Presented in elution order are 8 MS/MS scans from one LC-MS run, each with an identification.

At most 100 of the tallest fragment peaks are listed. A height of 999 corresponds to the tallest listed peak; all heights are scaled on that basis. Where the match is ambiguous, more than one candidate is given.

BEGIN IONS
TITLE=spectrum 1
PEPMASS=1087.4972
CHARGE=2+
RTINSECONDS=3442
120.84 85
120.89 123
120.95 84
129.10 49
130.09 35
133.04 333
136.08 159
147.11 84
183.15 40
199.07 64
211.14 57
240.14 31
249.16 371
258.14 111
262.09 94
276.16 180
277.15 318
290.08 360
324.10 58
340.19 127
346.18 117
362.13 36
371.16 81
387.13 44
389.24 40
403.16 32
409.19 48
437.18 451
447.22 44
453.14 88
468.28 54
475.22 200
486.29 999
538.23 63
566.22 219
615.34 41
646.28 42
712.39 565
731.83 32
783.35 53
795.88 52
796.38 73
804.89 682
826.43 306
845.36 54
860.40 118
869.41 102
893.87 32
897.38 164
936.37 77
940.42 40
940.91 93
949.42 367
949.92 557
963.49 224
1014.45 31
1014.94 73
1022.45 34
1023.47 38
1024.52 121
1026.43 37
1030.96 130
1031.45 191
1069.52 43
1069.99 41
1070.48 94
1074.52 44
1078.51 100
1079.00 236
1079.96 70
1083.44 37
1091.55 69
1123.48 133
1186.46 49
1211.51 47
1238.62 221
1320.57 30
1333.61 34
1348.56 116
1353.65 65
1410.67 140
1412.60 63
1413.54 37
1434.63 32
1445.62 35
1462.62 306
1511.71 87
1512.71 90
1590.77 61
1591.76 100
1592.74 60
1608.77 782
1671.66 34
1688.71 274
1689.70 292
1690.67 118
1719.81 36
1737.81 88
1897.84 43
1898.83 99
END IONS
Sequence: LYC[Carbamidomethyl]EPTGDFQHNPEPLEK (confidence 0.99)
Calculated monoisotopic mass: 2172.9786 Da
Identified fragments:
m/z 129.10: y1-H2O
m/z 130.09: y1-NH3
m/z 133.04: immonium C(cam)
m/z 136.08: immonium Y
m/z 147.11: y1
m/z 183.15: internal PL-CO
m/z 211.14: internal PL
m/z 249.16: a2
m/z 258.14: y2-H2O
m/z 262.09: internal C[Carbamidomethyl]E-CO
m/z 276.16: y2
m/z 277.15: b2
m/z 290.08: internal C[Carbamidomethyl]E
m/z 324.10: internal YC[Carbamidomethyl]
m/z 340.19: internal EPL
m/z 371.16: internal PTGD
m/z 387.13: internal C[Carbamidomethyl]EP
m/z 389.24: y3
m/z 409.19: a3
m/z 437.18: b3
m/z 453.14: internal YC[Carbamidomethyl]E
m/z 468.28: y4-H2O
m/z 486.29: y4
m/z 538.23: a4
m/z 566.22: b4
m/z 615.34: y5
m/z 646.28: internal PTGDFQ
m/z 712.39: y6
m/z 795.88: y14-H2O^2+
m/z 796.38: y14-NH3^2+
m/z 804.89: y14^2+
m/z 826.43: y7
m/z 860.40: y15-H2O^2+
m/z 869.41: y15^2+
m/z 936.37: b8
m/z 940.42: y16-H2O^2+
m/z 940.91: b16-H2O^2+
m/z 949.42: y16^2+
m/z 949.92: b16^2+
m/z 963.49: y8
m/z 1014.45: b17^2+
m/z 1030.96: y17^2+
m/z 1031.45: y17^2+ isotope
m/z 1074.52: y9-NH3
m/z 1083.44: b9
m/z 1091.55: y9
m/z 1211.51: b10
m/z 1238.62: y10
m/z 1320.57: a11
m/z 1348.56: b11
m/z 1353.65: y11
m/z 1410.67: y12
m/z 1462.62: b12
m/z 1511.71: y13
m/z 1512.71: y13 isotope
m/z 1590.77: y14-H2O
m/z 1591.76: y14-H2O isotope
m/z 1608.77: y14
m/z 1671.66: b14-NH3
m/z 1688.71: b14
m/z 1719.81: y15-H2O
m/z 1737.81: y15
m/z 1897.84: y16
m/z 1898.83: b16

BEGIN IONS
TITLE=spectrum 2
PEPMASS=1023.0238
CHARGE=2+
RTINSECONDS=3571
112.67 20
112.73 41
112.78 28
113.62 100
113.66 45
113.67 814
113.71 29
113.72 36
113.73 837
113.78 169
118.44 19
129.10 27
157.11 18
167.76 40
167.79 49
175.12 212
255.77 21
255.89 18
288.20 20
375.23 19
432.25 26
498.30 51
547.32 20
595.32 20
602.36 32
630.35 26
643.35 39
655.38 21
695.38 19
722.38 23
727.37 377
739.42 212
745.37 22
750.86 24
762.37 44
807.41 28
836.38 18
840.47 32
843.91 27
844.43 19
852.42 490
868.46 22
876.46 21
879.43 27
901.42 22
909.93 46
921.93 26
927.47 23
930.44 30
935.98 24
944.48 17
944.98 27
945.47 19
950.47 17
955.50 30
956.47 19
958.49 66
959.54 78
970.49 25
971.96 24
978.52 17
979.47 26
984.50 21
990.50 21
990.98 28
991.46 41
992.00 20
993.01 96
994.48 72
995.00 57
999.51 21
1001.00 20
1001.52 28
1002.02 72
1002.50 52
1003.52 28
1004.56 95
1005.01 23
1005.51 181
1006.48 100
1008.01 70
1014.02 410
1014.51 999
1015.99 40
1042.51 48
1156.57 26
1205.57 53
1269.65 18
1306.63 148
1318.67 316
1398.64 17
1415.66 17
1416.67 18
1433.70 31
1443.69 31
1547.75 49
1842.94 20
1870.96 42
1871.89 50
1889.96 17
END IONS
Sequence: LLDRNDLYSSEHGIGSIR (confidence 0.99)
Calculated monoisotopic mass: 2044.0338 Da
Identified fragments:
m/z 157.11: y1-H2O
m/z 175.12: y1
m/z 288.20: y2
m/z 375.23: y3
m/z 432.25: y4
m/z 498.30: b4
m/z 595.32: b5-NH3
m/z 602.36: y6
m/z 727.37: b6
m/z 739.42: y7
m/z 750.86: b13^2+
m/z 807.41: b14^2+
m/z 840.47: b7
m/z 843.91: y15-NH3^2+
m/z 852.42: y15^2+
m/z 868.46: y8
m/z 879.43: b16^2+
m/z 901.42: y16-NH3^2+
m/z 909.93: y16^2+
m/z 927.47: b17-NH3^2+
m/z 935.98: b17^2+
m/z 955.50: y9
m/z 1003.52: b8
m/z 1014.02: parent-H2O^2+
m/z 1014.51: parent-NH3^2+
m/z 1042.51: y10
m/z 1205.57: y11
m/z 1306.63: b11
m/z 1318.67: y12
m/z 1416.67: y13-NH3
m/z 1433.70: y13
m/z 1443.69: b12
m/z 1547.75: y14

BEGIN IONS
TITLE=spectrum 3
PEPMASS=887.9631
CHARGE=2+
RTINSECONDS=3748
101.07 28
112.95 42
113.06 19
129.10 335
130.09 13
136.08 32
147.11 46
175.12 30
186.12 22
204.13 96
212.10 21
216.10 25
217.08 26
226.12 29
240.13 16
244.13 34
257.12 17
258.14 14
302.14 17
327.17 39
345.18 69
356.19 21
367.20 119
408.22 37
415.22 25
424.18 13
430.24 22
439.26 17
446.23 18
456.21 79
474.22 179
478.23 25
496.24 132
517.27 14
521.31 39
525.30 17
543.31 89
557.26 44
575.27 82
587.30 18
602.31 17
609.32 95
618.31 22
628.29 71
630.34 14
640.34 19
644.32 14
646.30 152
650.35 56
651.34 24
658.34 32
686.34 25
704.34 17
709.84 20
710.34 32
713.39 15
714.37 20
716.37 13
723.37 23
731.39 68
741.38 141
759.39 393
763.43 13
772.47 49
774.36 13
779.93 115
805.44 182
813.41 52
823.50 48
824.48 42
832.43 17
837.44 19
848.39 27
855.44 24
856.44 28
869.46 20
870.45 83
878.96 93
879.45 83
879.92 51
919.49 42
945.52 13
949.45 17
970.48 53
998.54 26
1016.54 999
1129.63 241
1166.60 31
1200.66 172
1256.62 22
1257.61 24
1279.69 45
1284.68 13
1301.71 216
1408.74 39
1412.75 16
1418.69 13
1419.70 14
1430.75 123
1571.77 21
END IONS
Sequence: TDKETALPNPVIEYGK (confidence 0.99)
Calculated monoisotopic mass: 1773.9149 Da
Identified fragments:
m/z 129.10: y1-H2O
m/z 130.09: y1-NH3
m/z 136.08: immonium Y
m/z 147.11: y1
m/z 186.12: y2-H2O
m/z 204.13: y2
m/z 212.10: internal PN
m/z 217.08: b2
m/z 240.13: internal KE-H2O
m/z 244.13: internal DK
m/z 258.14: internal KE
m/z 302.14: internal ETA
m/z 327.17: b3-H2O
m/z 345.18: b3
m/z 367.20: y3
m/z 408.22: internal PNPV
m/z 415.22: internal ETAL
m/z 439.26: internal PVIE
m/z 446.23: a4
m/z 456.21: b4-H2O
m/z 474.22: b4
m/z 478.23: y4-H2O
m/z 496.24: y4
m/z 521.31: internal PNPVI
m/z 557.26: b5-H2O
m/z 575.27: b5
m/z 609.32: y5
m/z 618.31: a6
m/z 628.29: b6-H2O
m/z 646.30: b6
m/z 650.35: internal PNPVIE
m/z 731.39: a7
m/z 741.38: b7-H2O
m/z 759.39: b7
m/z 779.93: y14^2+
m/z 805.44: y7
m/z 837.44: y15^2+
m/z 856.44: b8
m/z 878.96: parent-H2O^2+
m/z 879.45: parent-NH3^2+
m/z 919.49: y8
m/z 970.48: b9
m/z 998.54: y9-H2O
m/z 1016.54: y9
m/z 1129.63: y10
m/z 1166.60: b11
m/z 1200.66: y11
m/z 1279.69: b12
m/z 1284.68: y12-NH3
m/z 1301.71: y12
m/z 1408.74: b13
m/z 1430.75: y13

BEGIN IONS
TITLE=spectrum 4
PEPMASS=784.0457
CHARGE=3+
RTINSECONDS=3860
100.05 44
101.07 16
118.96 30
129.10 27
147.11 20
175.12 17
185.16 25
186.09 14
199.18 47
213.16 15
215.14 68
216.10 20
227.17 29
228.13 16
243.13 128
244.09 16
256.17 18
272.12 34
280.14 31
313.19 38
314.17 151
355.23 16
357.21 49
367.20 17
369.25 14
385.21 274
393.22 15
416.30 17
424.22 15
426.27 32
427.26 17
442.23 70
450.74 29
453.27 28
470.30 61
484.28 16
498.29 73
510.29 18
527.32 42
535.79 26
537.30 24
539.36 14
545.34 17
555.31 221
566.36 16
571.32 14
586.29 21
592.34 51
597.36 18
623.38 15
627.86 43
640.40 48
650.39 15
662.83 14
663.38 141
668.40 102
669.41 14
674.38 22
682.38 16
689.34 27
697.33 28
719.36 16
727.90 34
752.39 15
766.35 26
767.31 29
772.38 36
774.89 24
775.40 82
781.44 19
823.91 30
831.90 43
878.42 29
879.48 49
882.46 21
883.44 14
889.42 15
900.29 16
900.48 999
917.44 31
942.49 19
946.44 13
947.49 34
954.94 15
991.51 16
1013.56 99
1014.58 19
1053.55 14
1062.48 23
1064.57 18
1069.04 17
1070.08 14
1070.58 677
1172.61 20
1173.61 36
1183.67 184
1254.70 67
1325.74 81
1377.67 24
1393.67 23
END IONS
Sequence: LLNTMDPTAPGTM[Oxidation]ISNDTEKGK (confidence 0.85) / other (confidence 0.15)
Calculated monoisotopic mass: 2349.1192 Da
Identified fragments:
m/z 129.10: y1-H2O
m/z 147.11: y1
m/z 199.18: a2
m/z 227.17: b2
m/z 697.33: y13^2+
m/z 831.90: y16^2+
m/z 878.42: y8
m/z 889.42: y17^2+
m/z 954.94: y18^2+
m/z 991.51: y9
m/z 1062.48: y20^2+
m/z 1393.67: y13
Likely interfering peptide: LEAAIGIPEEELRK/2 at m/z 784.44, with b2 243.13, b3 314.17, b4 385.21, y3 416.30, b5 498.29, y4 545.34, b6 555.31, b7 668.40, y5 674.38, y7 900.48, y8 1013.56, y9 1070.58, y10 1183.67, y11 1254.70, y12 1325.74

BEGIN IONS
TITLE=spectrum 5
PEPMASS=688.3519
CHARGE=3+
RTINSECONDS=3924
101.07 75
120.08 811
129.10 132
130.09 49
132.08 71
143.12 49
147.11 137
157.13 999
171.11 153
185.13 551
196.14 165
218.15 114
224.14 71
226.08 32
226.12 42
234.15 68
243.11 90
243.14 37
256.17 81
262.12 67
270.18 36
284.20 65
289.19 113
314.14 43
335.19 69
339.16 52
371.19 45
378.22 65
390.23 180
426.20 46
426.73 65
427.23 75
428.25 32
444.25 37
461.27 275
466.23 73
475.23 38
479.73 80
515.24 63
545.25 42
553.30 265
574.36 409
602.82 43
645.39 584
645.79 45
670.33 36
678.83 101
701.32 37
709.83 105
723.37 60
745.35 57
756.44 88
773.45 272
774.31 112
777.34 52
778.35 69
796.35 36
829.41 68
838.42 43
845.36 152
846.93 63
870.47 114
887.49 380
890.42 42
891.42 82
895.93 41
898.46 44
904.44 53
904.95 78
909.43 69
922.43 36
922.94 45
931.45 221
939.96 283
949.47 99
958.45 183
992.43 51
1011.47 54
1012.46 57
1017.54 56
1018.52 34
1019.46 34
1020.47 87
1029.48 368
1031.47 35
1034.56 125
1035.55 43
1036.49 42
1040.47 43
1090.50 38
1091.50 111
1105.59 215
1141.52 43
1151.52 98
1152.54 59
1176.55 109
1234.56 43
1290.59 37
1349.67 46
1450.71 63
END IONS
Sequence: ALADNKTDEAFNQALATAAK (confidence 0.99)
Calculated monoisotopic mass: 2062.0331 Da
Identified fragments:
m/z 101.07: immonium Q
m/z 120.08: immonium F
m/z 129.10: y1-H2O
m/z 130.09: y1-NH3
m/z 147.11: y1
m/z 157.13: a2
m/z 185.13: b2
m/z 218.15: y2
m/z 243.11: internal NQ
m/z 243.14: internal NK
m/z 256.17: b3
m/z 262.12: internal FN
m/z 289.19: y3
m/z 314.14: internal NQA
m/z 371.19: b4
m/z 378.22: y8-H2O^2+
m/z 390.23: y4
m/z 427.23: internal NQAL
m/z 444.25: y9^2+
m/z 461.27: y5
m/z 479.73: b9^2+
m/z 515.24: b10^2+
m/z 553.30: y11^2+
m/z 574.36: y6
m/z 645.39: y7
m/z 645.79: b12^2+
m/z 701.32: b13-NH3^2+
m/z 709.83: b13^2+
m/z 745.35: b14^2+
m/z 773.45: y8
m/z 829.41: b8
m/z 838.42: y16-NH3^2+
m/z 846.93: y16^2+
m/z 870.47: y9-NH3
m/z 887.49: y9
m/z 895.93: y17-NH3^2+
m/z 904.44: y17^2+
m/z 904.95: y17^2+ isotope
m/z 931.45: y18-NH3^2+
m/z 939.96: y18^2+
m/z 958.45: b9
m/z 1011.47: b10-H2O
m/z 1012.46: b10-NH3
m/z 1017.54: y10-NH3
m/z 1029.48: b10
m/z 1034.56: y10
m/z 1105.59: y11
m/z 1176.55: b11
m/z 1290.59: b12
m/z 1349.67: y13
m/z 1450.71: y14
Likely interfering peptide: GLLAELDENGNTK/2 at m/z 687.35, with b2 171.11, b3 284.20, y7 777.34, y8 890.42, y9 1019.46, y10 1090.50

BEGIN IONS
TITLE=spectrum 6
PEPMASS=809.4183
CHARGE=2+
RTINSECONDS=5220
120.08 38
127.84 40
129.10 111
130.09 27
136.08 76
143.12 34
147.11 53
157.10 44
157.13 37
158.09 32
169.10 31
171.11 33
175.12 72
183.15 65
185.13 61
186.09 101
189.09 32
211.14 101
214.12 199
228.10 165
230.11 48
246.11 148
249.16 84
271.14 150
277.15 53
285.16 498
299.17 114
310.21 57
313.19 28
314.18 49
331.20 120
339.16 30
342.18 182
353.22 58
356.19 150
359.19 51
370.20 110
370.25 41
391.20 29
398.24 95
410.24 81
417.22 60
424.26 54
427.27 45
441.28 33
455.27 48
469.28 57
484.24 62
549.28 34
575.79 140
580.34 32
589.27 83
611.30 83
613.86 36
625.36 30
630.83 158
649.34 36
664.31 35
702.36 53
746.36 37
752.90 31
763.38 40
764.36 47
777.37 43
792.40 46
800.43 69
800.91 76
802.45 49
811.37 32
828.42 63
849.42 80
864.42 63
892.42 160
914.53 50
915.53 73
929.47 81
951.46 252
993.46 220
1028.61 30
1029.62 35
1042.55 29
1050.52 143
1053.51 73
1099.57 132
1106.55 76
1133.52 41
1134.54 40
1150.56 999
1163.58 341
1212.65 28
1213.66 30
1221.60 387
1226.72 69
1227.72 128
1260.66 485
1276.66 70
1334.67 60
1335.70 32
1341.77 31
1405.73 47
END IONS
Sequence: GVNALGLTGADM[Oxidation]DVIR (confidence 0.99)
Calculated monoisotopic mass: 1616.8192 Da
Identified fragments:
m/z 129.10: a2
m/z 157.10: b2
m/z 158.09: y1-NH3
m/z 175.12: y1
m/z 271.14: b3
m/z 314.18: a4
m/z 342.18: b4
m/z 370.25: y3-NH3
m/z 427.27: a5
m/z 455.27: b5
m/z 625.36: b7
m/z 649.34: y5
m/z 746.36: y6-H2O
m/z 764.36: y6
m/z 800.43: parent-H2O^2+
m/z 800.91: parent-NH3^2+
m/z 828.42: y8-CH4SO
m/z 892.42: y8
m/z 929.47: y9-CH4SO
m/z 993.46: y9
m/z 1042.55: y10-CH4SO
m/z 1099.57: y11-CH4SO
m/z 1106.55: y10
m/z 1163.58: y11
m/z 1276.66: y12

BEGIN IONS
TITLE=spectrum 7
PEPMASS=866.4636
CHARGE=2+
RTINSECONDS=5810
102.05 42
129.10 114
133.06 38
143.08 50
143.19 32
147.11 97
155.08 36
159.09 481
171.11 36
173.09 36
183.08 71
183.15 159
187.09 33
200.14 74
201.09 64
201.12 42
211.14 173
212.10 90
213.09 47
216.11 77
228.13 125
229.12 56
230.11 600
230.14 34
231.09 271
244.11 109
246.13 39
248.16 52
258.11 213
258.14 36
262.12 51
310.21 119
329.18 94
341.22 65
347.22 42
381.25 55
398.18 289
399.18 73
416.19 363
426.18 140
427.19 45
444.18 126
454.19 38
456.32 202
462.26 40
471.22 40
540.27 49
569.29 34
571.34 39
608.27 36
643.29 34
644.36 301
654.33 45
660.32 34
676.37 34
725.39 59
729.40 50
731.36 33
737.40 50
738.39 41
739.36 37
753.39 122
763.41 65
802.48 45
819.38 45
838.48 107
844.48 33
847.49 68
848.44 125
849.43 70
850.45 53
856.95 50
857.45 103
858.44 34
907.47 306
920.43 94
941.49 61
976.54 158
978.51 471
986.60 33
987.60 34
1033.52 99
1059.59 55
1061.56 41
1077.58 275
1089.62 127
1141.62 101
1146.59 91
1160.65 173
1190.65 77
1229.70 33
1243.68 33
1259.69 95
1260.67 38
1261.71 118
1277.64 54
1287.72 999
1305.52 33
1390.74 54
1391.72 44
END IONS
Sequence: LGDNATAIEYLDPIVK (confidence 0.90)
Calculated monoisotopic mass: 1730.9091 Da
Identified fragments:
m/z 102.05: immonium E
m/z 129.10: y1-H2O
m/z 147.11: y1
m/z 171.11: b2
m/z 258.14: a3
m/z 454.19: b5-NH3
m/z 456.32: y4
m/z 471.22: b5
m/z 571.34: y5
m/z 739.36: b8-NH3
m/z 847.49: y7
m/z 857.45: parent-H2O^2+
m/z 976.54: y8
m/z 1089.62: y9
m/z 1160.65: y10
m/z 1243.68: y11-H2O
m/z 1261.71: y11

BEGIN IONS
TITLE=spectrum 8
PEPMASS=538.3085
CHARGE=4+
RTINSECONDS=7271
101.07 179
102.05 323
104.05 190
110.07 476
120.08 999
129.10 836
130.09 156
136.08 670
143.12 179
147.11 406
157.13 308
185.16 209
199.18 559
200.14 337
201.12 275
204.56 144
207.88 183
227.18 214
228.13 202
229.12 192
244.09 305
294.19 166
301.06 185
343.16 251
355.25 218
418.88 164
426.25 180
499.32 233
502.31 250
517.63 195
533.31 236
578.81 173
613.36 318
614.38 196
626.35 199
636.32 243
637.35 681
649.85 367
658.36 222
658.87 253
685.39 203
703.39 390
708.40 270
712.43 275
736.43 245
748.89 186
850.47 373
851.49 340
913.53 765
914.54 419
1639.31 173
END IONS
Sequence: RVVFSNLQDKQVVTELFK (confidence 0.90)
Calculated monoisotopic mass: 2149.1895 Da
Identified fragments:
m/z 101.07: immonium Q
m/z 102.05: immonium E
m/z 120.08: b2-NH3^2+
m/z 129.10: y1-H2O
m/z 130.09: y1-NH3
m/z 147.11: y1
m/z 294.19: y2
m/z 355.25: b3
m/z 502.31: b4
m/z 637.35: y5
m/z 649.85: b11-NH3^2+
m/z 658.36: b11^2+
m/z 658.87: y11-H2O^2+
m/z 703.39: b6
m/z 736.43: y6

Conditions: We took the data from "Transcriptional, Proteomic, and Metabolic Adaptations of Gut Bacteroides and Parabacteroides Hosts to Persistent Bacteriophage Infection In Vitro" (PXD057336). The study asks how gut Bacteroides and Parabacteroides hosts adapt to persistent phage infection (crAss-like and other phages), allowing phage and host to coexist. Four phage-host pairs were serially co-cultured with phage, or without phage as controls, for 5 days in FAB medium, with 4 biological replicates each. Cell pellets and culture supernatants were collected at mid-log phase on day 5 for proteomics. For digestion, trypsin was used. How were the spectra acquired? On Orbitrap Exploris 480, using HCD.